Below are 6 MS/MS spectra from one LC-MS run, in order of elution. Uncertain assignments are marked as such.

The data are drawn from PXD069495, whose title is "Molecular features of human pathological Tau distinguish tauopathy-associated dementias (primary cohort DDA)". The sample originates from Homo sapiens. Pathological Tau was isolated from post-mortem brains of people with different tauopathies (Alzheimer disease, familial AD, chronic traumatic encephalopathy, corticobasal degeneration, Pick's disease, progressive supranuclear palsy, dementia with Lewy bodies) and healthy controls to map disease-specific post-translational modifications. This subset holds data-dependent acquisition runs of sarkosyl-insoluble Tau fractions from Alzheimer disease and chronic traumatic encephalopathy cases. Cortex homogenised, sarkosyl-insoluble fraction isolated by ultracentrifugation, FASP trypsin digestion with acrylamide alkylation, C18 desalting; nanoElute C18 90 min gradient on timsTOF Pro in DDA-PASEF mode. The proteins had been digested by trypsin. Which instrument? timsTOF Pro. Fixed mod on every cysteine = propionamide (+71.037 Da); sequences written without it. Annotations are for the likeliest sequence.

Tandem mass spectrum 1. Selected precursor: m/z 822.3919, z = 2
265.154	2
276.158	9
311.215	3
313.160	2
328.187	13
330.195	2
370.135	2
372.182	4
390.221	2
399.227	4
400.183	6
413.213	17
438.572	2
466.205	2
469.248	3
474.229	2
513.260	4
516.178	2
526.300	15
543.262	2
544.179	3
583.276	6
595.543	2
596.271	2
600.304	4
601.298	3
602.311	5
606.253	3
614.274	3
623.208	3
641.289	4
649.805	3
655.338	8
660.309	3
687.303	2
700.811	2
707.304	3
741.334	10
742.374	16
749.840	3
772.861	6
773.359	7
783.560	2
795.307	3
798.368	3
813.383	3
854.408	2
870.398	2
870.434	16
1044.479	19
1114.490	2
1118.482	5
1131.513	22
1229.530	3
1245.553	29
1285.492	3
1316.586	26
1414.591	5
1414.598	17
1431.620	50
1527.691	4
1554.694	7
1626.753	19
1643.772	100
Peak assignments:
- y2, 276.158
- b3, 328.187
- b4, 399.227
- y3, 413.213
- y4, 526.300
- b6-NH3, 583.276
- b6, 600.304
- y10-H2O^2, 614.274
- y5, 655.338
- y12-H2O^2, 707.304
- y6, 742.374
- y13^2, 772.861
- y13^2+i, 773.359
- precursor-H2O^2, 813.383
- y7, 870.434
- y8, 1044.479
- y9-NH3, 1114.490
- b10, 1118.482
- y9, 1131.513
- y10, 1245.553
- y11, 1316.586
- y12-NH3, 1414.591
- y12, 1431.620
- y13-NH3, 1527.691
- precursor, 1643.772
ID: VLDANSCQSELHEK
Assignment confidence: confident
Lower-ranked matches: n/a
Chemical formula: C67H110N20O26S

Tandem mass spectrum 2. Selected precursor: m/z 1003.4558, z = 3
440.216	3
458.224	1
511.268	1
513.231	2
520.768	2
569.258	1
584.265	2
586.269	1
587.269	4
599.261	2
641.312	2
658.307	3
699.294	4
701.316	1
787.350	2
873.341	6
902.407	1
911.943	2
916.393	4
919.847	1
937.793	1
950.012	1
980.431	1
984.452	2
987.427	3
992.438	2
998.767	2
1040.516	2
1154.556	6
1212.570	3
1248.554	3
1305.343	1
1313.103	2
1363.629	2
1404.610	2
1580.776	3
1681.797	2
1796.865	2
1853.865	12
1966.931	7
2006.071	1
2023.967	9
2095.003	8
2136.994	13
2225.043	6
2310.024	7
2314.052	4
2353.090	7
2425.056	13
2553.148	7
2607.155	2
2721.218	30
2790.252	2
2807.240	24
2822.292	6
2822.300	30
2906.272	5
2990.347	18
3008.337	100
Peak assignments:
- b5, 513.231
- y9^2, 520.768
- b6, 584.265
- b7, 699.294
- b8, 873.341
- y17^2, 911.943
- y9, 1040.516
- y23^2, 1248.554
- y26^2, 1404.610
- y21, 2310.024
- y22, 2425.056
- y24-NH3, 2607.155
- y25, 2721.218
- y26-H2O, 2790.252
- precursor, 3008.337
ID: AESPQADCPSESFSSSSSLPHCLVSEGK
Assignment confidence: fairly confident
Lower-ranked matches: n/a
Chemical formula: C124H194N34O49S2

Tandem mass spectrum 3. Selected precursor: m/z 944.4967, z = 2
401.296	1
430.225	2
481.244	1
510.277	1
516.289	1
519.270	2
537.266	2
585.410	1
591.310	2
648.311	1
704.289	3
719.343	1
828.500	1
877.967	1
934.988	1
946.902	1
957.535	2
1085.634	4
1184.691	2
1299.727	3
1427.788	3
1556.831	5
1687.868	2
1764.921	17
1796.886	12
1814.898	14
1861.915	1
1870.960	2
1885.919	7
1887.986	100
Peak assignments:
- y5, 585.410
- b6, 704.289
- y7, 828.500
- y8, 957.535
- y9, 1085.634
- y10, 1184.691
- y11, 1299.727
- y12, 1427.788
- y13, 1556.831
- y14, 1687.868
- precursor, 1887.986
ID: SLMEQDVKENEALLLR
Assignment confidence: fairly confident
Lower-ranked matches: n/a
Chemical formula: C80H138N22O28S

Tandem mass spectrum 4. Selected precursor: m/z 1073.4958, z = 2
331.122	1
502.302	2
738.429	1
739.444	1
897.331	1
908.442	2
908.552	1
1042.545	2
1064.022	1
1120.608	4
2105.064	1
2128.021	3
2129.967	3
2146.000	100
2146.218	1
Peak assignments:
- b4, 331.122
- y4, 502.302
- y6, 738.429
- b9, 897.331
- y16^2, 908.442
- y10, 1120.608
- precursor, 2146.000
ID: DSGACFSASEPDAVHVVLDR
Assignment confidence: fairly confident
Lower-ranked matches: n/a
Chemical formula: C90H140N26O33S

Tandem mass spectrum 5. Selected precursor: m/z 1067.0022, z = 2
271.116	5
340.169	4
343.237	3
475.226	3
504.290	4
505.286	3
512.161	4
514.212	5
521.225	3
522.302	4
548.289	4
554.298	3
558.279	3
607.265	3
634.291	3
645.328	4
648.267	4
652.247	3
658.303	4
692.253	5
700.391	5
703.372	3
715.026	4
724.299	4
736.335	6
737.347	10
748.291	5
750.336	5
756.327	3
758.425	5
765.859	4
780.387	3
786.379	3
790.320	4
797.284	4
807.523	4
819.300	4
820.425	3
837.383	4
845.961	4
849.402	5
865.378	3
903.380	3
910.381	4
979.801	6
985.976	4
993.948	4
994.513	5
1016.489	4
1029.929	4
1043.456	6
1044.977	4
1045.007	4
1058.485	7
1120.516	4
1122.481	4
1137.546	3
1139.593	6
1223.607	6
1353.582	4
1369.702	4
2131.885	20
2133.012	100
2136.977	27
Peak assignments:
- b3, 512.161
- b6, 797.284
- b7, 910.381
- precursor-NH3^2, 1058.485
- y11, 1223.607
ID: CYCADVIYPM(ox)AVVATAER
Assignment confidence: tentative
Lower-ranked matches: n/a

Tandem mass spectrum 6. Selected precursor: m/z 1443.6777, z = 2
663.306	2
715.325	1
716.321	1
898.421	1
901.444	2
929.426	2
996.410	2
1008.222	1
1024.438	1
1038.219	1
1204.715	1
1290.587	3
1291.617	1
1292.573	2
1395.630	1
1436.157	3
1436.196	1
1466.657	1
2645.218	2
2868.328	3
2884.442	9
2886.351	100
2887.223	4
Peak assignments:
- y6, 663.306
- b9-NH3, 929.426
- y11, 1290.587
- b13-NH3, 1466.657
- y23, 2645.218
- precursor, 2886.351
ID: QLGENFSGIYCSLLPLGCWSADSQR
Assignment confidence: tentative
Lower-ranked matches: n/a